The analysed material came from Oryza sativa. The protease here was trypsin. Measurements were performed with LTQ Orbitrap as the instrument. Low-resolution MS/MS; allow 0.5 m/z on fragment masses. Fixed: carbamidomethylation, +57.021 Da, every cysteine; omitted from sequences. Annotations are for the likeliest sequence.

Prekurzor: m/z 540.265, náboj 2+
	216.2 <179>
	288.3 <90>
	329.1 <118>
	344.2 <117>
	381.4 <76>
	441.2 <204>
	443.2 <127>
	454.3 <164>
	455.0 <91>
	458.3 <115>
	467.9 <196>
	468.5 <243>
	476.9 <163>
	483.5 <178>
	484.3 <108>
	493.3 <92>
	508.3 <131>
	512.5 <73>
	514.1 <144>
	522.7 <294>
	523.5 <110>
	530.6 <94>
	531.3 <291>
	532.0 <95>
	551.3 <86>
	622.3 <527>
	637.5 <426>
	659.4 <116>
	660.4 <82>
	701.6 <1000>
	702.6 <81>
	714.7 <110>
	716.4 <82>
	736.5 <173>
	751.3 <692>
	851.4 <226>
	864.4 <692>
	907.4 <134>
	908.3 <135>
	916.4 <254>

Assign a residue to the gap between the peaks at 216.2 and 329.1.
Gap of 112.9 observed, consistent with residue mass 113.1 for leucine or isoleucine (L/I).

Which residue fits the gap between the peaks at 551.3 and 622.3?
Observed difference: 71.0. Matching residue: alanine (A). Residue mass: 71.0.

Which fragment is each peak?
* 864.4 = y7
* 751.3 = y6
* 622.3 = y5
* 531.3 = prec-H2O²⁺
* 916.4 = b8-NH3
* 441.2 = b4-NH3
* 216.2 = b2
* 329.1 = b3
* 458.3 = b4
* 551.3 = y4

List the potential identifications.
TNLEACMIK
Probability correct: 99%

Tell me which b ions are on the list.
b2, b3 and b4.